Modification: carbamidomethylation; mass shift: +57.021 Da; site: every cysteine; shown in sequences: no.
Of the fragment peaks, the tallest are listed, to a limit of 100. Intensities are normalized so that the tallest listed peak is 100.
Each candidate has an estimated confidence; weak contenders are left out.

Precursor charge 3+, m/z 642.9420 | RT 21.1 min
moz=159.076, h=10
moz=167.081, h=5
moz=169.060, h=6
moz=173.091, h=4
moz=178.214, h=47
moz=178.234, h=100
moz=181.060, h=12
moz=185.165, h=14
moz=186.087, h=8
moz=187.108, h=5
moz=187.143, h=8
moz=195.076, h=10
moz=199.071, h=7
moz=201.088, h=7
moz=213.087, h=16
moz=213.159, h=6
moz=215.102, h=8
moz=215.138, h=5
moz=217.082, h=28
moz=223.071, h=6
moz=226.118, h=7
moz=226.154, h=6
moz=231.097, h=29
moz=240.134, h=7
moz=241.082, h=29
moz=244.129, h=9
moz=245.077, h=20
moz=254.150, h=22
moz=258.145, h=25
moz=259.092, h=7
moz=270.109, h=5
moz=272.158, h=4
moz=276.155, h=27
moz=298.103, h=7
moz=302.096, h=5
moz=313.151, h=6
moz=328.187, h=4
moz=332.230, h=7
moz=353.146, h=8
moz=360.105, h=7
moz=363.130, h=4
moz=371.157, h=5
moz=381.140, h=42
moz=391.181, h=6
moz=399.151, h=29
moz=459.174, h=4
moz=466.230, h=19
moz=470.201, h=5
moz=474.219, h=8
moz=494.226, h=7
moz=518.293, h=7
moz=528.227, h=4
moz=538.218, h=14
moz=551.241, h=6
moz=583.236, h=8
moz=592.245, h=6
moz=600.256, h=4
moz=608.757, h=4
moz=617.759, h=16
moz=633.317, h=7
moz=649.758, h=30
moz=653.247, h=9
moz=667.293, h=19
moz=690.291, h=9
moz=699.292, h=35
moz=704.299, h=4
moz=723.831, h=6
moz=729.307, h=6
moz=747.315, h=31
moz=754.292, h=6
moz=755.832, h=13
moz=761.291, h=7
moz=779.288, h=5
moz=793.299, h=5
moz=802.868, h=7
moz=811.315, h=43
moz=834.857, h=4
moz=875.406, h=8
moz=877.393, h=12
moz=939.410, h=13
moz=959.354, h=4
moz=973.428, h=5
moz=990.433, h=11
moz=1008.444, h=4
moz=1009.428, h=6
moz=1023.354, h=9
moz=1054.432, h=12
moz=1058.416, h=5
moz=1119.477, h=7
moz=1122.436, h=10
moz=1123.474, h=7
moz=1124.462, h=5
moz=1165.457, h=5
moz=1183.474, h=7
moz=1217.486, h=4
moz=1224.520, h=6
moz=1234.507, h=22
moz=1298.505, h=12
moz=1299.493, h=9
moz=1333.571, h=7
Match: EEGTLVDEDKGTDM[+15.9949]DEK
Chance of being right: 0.99
Modified residues: oxidation on M14; Molecular formula: C76H123N19O37S; Calculated mass: 1925.8048 Da; Precursor mass error: -0.3 ppm; Explained intensity: 49%; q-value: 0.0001; Observed mass: 1925.804 Da; Stretches of unproven order: G3-T4, E16-K17
Peaks accounted for: 276.155 y(2) | 391.181 y(3) | 538.218 y(4) | 653.247 y(5) | 754.292 y(6) | 811.315 y(7) | 939.410 y(8) | 470.201 y(8)²⁺ | 1054.432 y(9) | 1183.474 y(10) | 592.245 y(10)²⁺ | 1298.505 y(11) | 649.758 y(11)²⁺ | 699.292 y(12)²⁺ | 755.832 y(13)²⁺ | 834.857 y(15)²⁺ | 259.092 b(2) | 258.145 y(2)-H2O | 474.219 y(4)-CH4SO | 793.299 y(7)-H2O | 875.406 y(8)-CH4SO | 990.433 y(9)-CH4SO | 1119.477 y(10)-CH4SO | 1165.457 y(10)-H2O | 583.236 y(10)-H2O²⁺ | 1234.507 y(11)-CH4SO | 617.759 y(11)-CH4SO²⁺ | 1333.571 y(12)-CH4SO | 667.293 y(12)-CH4SO²⁺ | 690.291 y(12)-H2O²⁺ | 723.831 y(13)-CH4SO²⁺ | 747.315 y(13)-NH3²⁺ | 802.868 y(15)-CH4SO²⁺ | 241.082 b(2)-H2O | 298.103 b(3)-H2O | 399.151 b(4)-H2O | 231.097 a(2) | 254.150 internal GTL-H2O | 272.158 internal GTL | 328.187 internal LVD | 360.105 internal DED | 459.174 internal VDED
Looks chimeric with: DEGQAEATNMDEDADGKK, charge 3, m/z 641.93; its peaks: 245.077 b(2) | 302.096 b(3) | 332.230 y(3) | 518.293 y(5) | 633.317 y(6) | 877.393 y(8)

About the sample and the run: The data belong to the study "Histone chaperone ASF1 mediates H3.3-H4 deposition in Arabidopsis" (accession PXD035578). Source species: Arabidopsis thaliana. The study asks whether the Arabidopsis histone chaperone ASF1 works with the HIRA (H3.3) or CAF-1 (H3.1) deposition pathway. Immunoprecipitation-mass spectrometry of tagged ASF1A and ASF1B from inflorescences identified interacting proteins, alongside genetic, chromatin and transcriptomic analyses of asf1 mutants. The sample: strain: Col-0; method: IP-MS, 140 min gradient, Orbitrap. Protease: trypsin. Fragmentation: HCD.